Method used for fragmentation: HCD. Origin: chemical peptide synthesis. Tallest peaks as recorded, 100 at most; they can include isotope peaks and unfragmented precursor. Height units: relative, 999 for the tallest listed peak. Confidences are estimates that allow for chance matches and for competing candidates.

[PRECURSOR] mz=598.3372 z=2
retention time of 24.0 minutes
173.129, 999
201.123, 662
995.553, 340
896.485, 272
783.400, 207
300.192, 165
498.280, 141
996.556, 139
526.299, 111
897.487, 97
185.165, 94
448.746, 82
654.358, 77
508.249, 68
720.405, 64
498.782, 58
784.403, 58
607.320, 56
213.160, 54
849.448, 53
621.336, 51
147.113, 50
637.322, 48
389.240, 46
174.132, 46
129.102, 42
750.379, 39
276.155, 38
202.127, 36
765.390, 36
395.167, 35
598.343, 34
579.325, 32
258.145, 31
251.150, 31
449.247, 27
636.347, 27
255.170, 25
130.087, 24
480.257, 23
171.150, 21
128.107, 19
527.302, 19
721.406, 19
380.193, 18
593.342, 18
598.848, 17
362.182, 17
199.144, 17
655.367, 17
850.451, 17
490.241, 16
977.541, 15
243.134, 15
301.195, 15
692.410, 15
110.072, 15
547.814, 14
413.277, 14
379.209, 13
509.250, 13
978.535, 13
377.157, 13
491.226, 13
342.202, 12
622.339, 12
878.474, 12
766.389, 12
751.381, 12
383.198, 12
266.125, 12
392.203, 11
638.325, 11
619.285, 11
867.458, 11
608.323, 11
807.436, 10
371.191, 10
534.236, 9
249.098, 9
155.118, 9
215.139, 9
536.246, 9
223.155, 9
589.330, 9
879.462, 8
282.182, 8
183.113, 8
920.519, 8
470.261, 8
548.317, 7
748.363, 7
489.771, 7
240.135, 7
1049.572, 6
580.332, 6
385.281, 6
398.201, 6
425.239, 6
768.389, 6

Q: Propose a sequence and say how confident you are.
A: TVVLEQHLEK (0.99)

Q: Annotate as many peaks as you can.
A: a2 173.129, b2 201.123, y8 995.553, y7 896.485, y6 783.400, b3 300.192, y8²⁺ 498.280, y8+i 996.556, y4 526.299, y7+i 897.487, internal VL-CO 185.165, y7²⁺ 448.746, y5 654.358, internal LEQH 508.249, y8²⁺+i 498.782, y6+i 784.403, internal VL 213.160, y1 147.113, y3 389.240, a2+i 174.132, y1-H2O 129.102, y2 276.155, b2+i 202.127, y6-H2O 765.390, internal EQH 395.167, y2-H2O 258.145, internal HL 251.150, y7²⁺+i 449.247, y5-H2O 636.347, y1-NH3 130.087, internal VV-CO 171.150, y4+i 527.302, internal HLE 380.193, internal HLE-H2O 362.182, internal VV 199.144, y5+i 655.367, y8-H2O 977.541, internal LE 243.134, b3+i 301.195, imm(H) 110.072, y9²⁺ 547.814, b4 413.277, internal QHL 379.209, internal LEQH+i 509.250, internal EQH-H2O 377.157, internal VLE 342.202, y7-H2O 878.474, y6-H2O+i 766.389, y6-H2O²⁺ 383.198, internal QH 266.125, y6²⁺ 392.203, b7 807.436, internal LEQ 371.191, internal LE-CO 215.139, internal HL-CO 223.155, precursor-H2O²⁺ 589.330, y7-NH3 879.462, b3-H2O 282.182, b2-H2O 183.113, b8 920.519, internal VLEQ 470.261, y9²⁺+i 548.317, y8-NH3²⁺ 489.771, b9 1049.572, a4 385.281

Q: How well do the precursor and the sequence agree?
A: Error -0.8 ppm vs. calculated m/z 598.3377.

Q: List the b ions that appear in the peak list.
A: b2, b3, b4, b7, b8 and b9.

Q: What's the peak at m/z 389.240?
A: For m/z 389.240, the assignment is y3: the last 3 residues (LEK), charge 1+.

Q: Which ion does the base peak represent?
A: The peak at m/z 173.129 is assigned to a2, which represents the first 2 residues (TV), charge 1+, minus CO.